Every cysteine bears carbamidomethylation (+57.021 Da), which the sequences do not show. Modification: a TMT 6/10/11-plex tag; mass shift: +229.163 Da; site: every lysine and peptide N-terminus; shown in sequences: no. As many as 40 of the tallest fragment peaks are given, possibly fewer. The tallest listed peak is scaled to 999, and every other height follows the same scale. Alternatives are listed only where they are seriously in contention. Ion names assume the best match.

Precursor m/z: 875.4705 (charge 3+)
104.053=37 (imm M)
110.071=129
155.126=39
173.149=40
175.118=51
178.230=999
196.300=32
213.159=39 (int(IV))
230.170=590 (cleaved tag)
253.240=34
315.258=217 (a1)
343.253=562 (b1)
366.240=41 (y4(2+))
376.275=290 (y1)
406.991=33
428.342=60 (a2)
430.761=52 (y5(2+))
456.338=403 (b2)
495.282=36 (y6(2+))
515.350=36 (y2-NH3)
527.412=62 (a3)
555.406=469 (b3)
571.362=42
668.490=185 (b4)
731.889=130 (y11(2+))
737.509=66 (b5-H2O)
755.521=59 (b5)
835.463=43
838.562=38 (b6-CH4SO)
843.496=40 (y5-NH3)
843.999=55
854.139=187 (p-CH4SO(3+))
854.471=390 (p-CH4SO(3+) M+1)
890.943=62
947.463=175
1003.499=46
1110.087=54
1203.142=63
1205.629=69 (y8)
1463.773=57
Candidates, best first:
1. LIVISM(ox)MESGLSEEEAQRK: 0.65
2. LIVISMM(ox)ESGLSEEEAQRK: 0.30
Localization is not certain.
Protein: Malic enzyme (Me2, A0A0G2K502); Position in protein: 336-354; Taxon: Rattus norvegicus; Precursor neutral mass: 2623.390 Da

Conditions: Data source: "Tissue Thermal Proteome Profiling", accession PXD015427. The origin of the sample is Rattus norvegicus. Digestion enzyme: trypsin. Acquired on Q Exactive with HCD.